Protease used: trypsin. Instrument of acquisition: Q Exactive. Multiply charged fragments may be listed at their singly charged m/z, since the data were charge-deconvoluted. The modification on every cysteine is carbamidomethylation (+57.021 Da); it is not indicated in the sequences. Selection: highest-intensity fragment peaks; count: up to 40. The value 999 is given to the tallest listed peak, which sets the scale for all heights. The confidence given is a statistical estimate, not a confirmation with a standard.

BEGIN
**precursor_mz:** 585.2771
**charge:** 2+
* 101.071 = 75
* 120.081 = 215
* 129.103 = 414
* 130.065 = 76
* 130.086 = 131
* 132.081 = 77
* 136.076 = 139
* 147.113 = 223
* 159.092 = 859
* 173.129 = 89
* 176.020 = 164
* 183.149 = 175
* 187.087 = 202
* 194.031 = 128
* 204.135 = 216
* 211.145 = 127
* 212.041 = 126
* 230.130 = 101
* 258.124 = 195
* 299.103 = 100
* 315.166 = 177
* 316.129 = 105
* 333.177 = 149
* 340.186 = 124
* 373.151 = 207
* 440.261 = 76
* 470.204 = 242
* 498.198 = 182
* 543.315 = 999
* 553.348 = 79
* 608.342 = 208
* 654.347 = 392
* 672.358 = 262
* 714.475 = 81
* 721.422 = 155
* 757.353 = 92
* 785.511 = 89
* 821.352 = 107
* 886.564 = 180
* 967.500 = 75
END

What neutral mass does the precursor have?
First m/z − 1.00728, then × 2: 1168.540 Da.

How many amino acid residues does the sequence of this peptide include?
Residues: 10.

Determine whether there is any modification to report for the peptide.
Modified: yes (cyclisation to pyroglutamate on the N-terminus).

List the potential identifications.
  [Gln->pyro-Glu]-QEAWEPLEGK [0.99]

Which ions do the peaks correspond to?
147.11 y(1) | 204.14 y(2) | 333.18 y(3) | 543.32 y(5) | 672.36 y(6) | 498.20 b(4) | 129.10 y(1)-H2O | 130.09 y(1)-NH3 | 315.17 y(3)-H2O | 654.35 y(6)-H2O | 470.20 a(4) | 183.15 internal-PL-CO | 211.15 internal-PL | 230.13 internal-AW-CO | 258.12 internal-AW | 316.13 internal-WE | 340.19 internal-EPL | 101.07 Q immonium | 159.09 W immonium

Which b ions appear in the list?
b4.

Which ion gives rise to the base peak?
m/z 543.315 is y(5): the last 5 residues (PLEGK), charge 1+.

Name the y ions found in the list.
y1, y2, y3, y5 and y6.

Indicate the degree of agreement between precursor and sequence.
Taking 585.2773 as the calculated m/z, the error equals -0.3 ppm.